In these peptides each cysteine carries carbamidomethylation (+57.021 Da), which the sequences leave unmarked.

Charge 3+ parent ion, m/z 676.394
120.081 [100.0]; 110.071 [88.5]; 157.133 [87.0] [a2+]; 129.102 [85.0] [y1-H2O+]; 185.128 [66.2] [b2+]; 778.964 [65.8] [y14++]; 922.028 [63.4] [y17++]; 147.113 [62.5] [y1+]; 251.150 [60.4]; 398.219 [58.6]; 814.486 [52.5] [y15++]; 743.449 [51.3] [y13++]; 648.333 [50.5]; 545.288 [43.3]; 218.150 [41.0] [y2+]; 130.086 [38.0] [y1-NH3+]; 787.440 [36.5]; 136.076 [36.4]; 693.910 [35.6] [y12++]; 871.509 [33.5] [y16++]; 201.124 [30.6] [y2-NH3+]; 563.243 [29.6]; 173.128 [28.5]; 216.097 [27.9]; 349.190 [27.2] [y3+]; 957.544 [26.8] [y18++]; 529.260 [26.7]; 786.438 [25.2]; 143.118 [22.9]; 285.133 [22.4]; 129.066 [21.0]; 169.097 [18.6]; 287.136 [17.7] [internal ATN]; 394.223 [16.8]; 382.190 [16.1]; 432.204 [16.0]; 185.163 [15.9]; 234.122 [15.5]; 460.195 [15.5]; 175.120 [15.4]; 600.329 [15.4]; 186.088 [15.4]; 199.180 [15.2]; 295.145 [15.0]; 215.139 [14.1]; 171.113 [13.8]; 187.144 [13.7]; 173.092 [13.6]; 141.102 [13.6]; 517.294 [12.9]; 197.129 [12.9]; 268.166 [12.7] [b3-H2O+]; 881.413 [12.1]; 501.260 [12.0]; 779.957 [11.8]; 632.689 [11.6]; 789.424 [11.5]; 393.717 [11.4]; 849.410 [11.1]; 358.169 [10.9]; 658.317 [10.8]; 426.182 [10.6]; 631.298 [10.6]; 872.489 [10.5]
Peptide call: LATNAAVTVLRVDQIIMAK - 99%
PTMs: none
Elemental formula: C89H159N25O26S
Intensity explained: 42%
Bonds covered: 10 of 18
Precursor neutral mass: 2026.160 Da

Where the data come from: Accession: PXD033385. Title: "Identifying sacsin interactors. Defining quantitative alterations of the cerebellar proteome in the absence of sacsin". The study's record names Homo sapiens and Mus musculus. Sample details: strain: C57BL/6; material: cerebellum; genotype: Sacs knockout; extract: whole tissue lysate (8 M urea); method: Orbitrap Exploris 480. Enzyme: trypsin. For these spectra the fragmentation method was HCD.